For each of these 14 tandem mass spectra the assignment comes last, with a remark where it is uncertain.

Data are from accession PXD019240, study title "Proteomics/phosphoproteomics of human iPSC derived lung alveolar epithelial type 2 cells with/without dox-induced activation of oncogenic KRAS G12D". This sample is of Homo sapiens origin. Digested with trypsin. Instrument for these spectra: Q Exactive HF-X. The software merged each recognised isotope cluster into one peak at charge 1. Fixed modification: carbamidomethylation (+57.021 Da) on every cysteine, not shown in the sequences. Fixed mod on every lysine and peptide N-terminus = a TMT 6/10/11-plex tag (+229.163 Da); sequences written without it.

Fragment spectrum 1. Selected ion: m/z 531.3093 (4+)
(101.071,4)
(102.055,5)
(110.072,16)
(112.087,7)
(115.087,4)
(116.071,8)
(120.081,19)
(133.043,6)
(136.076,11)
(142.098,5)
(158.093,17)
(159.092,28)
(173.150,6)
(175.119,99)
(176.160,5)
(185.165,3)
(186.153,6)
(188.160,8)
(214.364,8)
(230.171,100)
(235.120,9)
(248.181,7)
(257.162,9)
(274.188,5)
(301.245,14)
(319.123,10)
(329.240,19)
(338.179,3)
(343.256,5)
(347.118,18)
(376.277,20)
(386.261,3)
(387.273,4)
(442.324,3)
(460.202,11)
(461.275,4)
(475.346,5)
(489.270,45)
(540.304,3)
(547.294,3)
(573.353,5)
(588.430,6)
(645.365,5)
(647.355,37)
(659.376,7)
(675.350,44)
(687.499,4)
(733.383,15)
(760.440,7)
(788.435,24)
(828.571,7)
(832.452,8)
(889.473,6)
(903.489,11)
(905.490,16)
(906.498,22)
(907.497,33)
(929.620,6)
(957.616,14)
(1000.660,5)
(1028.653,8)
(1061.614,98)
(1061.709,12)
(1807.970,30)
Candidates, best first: no confident match

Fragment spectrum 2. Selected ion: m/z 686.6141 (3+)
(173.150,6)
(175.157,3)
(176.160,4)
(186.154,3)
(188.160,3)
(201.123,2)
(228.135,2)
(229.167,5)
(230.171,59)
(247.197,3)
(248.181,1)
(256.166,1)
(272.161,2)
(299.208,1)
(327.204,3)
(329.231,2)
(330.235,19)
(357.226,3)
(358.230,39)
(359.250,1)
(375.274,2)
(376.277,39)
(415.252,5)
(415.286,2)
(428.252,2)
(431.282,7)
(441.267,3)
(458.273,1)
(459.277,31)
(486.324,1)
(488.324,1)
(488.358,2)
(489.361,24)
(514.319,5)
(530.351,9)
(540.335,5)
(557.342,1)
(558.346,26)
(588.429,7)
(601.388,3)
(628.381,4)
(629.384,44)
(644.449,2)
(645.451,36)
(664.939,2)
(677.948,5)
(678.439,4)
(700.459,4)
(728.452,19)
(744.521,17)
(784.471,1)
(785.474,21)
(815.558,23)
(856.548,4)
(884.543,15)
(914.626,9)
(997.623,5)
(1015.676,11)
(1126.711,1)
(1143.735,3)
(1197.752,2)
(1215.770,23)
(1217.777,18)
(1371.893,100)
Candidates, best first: none found

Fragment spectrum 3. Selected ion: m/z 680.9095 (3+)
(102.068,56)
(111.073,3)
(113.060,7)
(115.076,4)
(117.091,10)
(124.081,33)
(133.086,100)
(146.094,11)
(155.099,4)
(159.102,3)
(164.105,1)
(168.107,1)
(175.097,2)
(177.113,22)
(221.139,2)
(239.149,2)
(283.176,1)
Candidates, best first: none found

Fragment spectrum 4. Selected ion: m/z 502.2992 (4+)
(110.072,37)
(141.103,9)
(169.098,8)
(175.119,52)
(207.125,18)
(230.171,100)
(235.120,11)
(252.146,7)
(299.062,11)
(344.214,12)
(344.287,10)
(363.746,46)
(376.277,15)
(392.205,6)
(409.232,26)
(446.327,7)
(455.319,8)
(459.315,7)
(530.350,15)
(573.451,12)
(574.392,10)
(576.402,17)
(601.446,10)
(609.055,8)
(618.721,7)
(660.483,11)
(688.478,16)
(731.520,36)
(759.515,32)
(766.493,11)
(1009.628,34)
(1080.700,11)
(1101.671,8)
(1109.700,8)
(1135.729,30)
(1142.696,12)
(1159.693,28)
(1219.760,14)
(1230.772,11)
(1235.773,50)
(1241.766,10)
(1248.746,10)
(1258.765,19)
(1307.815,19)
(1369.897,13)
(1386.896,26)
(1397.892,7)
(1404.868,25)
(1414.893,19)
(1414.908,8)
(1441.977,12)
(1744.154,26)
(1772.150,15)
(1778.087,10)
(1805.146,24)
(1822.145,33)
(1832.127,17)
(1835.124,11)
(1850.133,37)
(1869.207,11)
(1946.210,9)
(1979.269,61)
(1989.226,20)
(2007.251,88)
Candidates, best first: unidentified

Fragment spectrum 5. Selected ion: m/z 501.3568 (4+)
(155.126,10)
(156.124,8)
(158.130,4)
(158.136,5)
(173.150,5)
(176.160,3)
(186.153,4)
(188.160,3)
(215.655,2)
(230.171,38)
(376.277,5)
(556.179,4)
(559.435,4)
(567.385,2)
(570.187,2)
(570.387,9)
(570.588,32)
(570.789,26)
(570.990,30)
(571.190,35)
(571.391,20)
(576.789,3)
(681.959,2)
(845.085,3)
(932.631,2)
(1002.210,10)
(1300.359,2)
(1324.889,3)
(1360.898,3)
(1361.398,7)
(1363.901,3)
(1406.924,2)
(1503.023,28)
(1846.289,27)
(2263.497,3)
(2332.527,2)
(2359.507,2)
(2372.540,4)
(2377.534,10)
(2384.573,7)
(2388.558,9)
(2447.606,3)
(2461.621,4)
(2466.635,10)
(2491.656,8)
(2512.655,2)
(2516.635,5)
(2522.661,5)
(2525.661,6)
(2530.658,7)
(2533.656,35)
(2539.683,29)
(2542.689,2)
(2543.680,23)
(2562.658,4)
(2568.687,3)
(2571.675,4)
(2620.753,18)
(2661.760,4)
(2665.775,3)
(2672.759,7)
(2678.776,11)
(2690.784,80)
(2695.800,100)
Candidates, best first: no reliable match

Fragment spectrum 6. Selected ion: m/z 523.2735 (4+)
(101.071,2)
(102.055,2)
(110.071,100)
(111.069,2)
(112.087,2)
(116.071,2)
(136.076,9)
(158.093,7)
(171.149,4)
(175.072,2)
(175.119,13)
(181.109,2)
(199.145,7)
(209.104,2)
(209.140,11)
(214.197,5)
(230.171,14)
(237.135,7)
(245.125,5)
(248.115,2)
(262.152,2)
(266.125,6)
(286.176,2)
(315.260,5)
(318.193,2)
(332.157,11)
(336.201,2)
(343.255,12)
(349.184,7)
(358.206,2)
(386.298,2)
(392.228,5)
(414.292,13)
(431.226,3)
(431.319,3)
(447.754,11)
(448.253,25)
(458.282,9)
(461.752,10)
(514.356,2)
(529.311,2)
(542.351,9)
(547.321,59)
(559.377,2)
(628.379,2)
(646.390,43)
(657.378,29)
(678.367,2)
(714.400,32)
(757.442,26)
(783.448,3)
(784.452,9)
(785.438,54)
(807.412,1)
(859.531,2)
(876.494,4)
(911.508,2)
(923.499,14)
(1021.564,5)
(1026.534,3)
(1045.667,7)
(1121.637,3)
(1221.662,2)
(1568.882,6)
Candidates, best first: unassigned

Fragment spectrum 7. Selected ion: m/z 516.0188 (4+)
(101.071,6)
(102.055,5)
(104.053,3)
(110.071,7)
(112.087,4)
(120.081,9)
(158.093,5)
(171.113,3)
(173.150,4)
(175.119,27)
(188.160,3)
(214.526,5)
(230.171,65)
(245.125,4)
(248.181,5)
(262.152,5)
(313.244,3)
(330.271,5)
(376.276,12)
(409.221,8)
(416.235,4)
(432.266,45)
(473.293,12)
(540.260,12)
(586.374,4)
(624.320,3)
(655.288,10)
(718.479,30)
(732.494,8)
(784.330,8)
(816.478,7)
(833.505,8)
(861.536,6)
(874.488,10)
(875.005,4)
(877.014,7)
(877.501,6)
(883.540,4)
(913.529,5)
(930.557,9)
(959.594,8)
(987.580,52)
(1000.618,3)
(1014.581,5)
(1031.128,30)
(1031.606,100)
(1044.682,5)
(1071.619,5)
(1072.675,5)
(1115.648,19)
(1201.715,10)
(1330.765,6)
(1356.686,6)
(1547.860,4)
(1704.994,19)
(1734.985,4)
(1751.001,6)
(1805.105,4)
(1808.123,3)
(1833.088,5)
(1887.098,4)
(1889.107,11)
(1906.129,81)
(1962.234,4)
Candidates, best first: unidentified

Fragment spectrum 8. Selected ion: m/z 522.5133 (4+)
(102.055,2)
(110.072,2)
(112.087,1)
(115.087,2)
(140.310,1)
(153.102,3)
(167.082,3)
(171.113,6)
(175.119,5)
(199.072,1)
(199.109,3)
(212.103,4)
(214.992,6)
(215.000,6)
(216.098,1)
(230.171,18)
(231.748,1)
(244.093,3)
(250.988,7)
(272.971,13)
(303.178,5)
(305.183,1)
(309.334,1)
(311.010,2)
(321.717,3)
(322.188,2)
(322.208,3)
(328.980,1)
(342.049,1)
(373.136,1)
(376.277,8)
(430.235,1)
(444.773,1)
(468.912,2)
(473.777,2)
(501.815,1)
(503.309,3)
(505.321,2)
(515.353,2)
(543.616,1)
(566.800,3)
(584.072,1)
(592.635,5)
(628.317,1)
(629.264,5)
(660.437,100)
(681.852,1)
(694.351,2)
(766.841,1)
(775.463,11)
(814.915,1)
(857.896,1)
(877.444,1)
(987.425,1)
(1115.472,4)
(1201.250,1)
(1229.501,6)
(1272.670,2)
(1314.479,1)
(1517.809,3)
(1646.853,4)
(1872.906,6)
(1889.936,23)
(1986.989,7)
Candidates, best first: no confident match

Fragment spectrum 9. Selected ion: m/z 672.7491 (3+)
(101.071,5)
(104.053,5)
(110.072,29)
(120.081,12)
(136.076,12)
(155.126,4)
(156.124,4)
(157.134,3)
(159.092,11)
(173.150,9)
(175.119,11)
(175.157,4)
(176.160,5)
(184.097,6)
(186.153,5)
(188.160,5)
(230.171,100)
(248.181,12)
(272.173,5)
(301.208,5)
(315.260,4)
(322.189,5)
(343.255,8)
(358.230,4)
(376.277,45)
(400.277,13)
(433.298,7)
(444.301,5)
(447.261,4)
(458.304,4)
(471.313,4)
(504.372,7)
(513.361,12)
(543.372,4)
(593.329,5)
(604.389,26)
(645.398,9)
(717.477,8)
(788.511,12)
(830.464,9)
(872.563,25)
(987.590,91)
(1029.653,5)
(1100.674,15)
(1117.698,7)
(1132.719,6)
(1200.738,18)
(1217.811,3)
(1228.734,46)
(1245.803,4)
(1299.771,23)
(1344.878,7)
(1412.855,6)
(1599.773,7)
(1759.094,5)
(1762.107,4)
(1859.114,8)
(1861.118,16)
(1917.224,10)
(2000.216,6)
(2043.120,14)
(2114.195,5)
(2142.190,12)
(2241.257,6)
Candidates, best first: unassigned

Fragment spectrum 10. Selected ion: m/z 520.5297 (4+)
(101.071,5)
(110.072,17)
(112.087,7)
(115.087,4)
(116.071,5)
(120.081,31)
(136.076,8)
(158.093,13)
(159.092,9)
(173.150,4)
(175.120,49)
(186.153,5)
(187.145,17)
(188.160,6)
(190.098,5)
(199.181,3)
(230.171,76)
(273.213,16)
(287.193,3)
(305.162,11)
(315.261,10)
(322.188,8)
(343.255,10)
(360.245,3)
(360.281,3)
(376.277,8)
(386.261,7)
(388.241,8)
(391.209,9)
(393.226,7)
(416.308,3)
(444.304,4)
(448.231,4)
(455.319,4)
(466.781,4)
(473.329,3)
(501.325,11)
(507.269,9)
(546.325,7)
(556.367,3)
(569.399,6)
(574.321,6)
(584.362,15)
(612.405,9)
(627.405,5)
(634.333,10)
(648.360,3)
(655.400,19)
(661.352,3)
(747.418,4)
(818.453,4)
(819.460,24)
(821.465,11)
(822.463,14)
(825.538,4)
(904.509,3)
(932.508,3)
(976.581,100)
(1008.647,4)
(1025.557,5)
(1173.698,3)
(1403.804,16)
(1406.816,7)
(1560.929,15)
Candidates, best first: unknown

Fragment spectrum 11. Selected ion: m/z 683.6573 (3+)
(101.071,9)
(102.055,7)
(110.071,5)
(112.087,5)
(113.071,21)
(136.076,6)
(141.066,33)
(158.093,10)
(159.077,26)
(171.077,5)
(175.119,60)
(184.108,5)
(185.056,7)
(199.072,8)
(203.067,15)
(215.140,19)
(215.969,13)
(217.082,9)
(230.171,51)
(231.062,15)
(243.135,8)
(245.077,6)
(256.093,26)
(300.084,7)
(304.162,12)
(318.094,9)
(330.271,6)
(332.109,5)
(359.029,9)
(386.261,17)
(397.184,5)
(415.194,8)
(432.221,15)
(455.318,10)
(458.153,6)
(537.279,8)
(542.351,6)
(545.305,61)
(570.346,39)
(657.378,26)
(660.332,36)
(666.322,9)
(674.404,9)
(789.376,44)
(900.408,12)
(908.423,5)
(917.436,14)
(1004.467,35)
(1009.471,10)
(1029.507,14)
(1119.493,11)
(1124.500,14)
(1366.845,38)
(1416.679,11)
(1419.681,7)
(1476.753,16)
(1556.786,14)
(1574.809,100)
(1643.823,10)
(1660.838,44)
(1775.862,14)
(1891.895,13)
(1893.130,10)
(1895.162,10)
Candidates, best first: no reliable match

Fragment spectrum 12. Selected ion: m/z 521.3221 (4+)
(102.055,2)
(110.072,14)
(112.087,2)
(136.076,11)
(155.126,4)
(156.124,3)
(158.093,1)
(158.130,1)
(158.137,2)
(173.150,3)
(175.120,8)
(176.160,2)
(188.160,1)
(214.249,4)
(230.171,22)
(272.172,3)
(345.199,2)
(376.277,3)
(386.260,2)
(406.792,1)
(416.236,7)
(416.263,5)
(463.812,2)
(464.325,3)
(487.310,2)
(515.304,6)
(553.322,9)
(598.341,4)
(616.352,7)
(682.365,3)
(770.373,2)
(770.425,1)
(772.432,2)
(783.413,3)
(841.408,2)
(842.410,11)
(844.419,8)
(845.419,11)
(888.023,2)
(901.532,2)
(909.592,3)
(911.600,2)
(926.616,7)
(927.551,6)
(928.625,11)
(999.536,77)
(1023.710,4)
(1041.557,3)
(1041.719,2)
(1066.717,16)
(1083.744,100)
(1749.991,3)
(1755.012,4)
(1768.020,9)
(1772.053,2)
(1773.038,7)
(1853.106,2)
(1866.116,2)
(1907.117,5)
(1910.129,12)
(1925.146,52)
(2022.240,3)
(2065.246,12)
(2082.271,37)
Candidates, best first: no peptide assigned

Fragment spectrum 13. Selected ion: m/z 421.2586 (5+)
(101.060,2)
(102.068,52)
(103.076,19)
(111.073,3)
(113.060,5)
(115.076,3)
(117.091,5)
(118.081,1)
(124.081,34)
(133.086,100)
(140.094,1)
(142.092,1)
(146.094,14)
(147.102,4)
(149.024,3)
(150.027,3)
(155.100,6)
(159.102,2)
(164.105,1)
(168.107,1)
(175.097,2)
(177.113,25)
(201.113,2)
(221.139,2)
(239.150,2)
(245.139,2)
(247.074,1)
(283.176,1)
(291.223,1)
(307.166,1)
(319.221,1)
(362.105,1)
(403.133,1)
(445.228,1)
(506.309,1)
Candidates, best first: no reliable match

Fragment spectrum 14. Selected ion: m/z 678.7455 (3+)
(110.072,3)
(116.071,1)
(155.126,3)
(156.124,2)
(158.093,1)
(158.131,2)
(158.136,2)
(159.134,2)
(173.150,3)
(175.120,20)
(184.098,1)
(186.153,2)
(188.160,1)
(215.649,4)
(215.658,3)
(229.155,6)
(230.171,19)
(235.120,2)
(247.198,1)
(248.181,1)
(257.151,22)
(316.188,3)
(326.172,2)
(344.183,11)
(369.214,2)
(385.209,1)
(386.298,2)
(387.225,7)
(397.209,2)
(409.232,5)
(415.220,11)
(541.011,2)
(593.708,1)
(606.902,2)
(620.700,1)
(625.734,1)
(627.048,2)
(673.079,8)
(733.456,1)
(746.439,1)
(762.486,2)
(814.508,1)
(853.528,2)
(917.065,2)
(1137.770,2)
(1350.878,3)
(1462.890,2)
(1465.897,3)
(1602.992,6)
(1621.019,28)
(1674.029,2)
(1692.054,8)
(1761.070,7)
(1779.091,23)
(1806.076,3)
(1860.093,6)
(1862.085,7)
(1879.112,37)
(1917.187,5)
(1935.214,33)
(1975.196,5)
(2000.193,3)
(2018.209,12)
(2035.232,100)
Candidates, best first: no confident match